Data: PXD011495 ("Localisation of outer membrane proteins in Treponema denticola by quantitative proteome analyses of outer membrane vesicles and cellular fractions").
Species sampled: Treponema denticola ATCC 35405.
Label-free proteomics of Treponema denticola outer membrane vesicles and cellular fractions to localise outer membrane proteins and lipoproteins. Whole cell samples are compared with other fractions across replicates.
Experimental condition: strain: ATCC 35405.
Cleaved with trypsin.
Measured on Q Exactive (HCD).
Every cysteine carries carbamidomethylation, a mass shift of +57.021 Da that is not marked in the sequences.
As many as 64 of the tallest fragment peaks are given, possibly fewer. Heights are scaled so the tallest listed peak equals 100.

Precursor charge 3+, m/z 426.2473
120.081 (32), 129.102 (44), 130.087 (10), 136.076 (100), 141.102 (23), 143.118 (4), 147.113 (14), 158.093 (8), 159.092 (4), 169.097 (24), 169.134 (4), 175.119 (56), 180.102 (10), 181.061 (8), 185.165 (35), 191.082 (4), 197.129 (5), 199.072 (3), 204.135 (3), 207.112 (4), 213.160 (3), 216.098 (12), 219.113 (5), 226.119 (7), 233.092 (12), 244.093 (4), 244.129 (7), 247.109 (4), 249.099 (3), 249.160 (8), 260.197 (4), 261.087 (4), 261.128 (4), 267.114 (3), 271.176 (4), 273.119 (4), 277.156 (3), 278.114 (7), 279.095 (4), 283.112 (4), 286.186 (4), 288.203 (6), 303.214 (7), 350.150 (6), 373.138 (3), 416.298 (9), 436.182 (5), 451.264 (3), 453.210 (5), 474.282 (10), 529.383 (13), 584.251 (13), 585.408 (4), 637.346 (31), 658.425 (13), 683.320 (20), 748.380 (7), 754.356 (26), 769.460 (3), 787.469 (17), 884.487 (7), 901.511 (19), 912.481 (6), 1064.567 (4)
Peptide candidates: {"VIYNEELLKR": 0.99}
Modifications: none
Error: +1.1 ppm
Bond coverage: 8 of 9
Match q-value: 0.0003
From protein: Uncharacterized protein (TDE_2784, Q73IZ3)
Precursor neutral mass: 1275.720 Da
Residues the ladder does not order: V1-I2
Annotation: imm Y (136.076), y1 (175.119), a2 (185.165), y7 (901.511), y6 (787.469), y4 (529.383), y5 (658.425), internal-NE-CO (216.098), y3 (416.298), internal-IY-CO (249.160), y1-NH3 (158.093), y7-NH3 (884.487), internal-YN (278.114), y2 (303.214), internal-NE (244.093), y2-NH3 (286.186), y8 (1064.567), y6-H2O (769.460), internal-IY (277.156), b2 (213.160), y7 2+ (451.264), internal-NEE (373.138)